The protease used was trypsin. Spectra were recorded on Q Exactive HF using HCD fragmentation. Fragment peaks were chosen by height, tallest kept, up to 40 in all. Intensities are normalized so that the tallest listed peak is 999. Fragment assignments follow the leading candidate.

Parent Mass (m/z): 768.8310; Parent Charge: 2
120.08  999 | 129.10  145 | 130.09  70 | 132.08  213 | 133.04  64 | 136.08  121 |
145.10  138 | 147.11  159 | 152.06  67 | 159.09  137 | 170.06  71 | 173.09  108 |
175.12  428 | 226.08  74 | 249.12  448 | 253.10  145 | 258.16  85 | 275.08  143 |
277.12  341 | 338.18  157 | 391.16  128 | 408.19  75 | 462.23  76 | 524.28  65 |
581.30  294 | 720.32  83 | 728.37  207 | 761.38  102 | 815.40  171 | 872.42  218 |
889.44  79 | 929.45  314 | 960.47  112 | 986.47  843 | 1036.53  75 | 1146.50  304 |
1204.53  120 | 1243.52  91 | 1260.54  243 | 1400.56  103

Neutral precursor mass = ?
Computed: 1535.647 Da. Method: (m/z − 1.00728) × 2.

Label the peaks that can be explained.
y1 +R = 175.12 | y2 +Y = 338.18 | y4 +SV = 524.28 | y5 +G = 581.30 | y6 +F = 728.37 | y7 +S = 815.40 | y8 +G = 872.42 | y9 +G = 929.45 | y10 +G = 986.47 | y11 +C[+57.0215] = 1146.50 | y12 +N = 1260.54 | b2 +FE = 277.12 | b3 +N = 391.16 | y12-NH3 = 1243.52 | a2 = 249.12 | internal-NC[+57.0215] = 275.08 | imm(F) = 120.08 | imm(C(cam)) = 133.04 | imm(Y) = 136.08

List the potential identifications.
FENC[+57.0215]GGGSFGSVYR
Match confidence: almost certain

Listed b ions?
b2 and b3.

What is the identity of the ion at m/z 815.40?
m/z 815.40 is assigned as y7, that is, the last 7 residues (SFGSVYR), charge 1+.

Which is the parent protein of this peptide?
Mitogen-activated protein kinase kinase kinase 20 (MAP3K20, Q9NYL2), residues 19 to 32.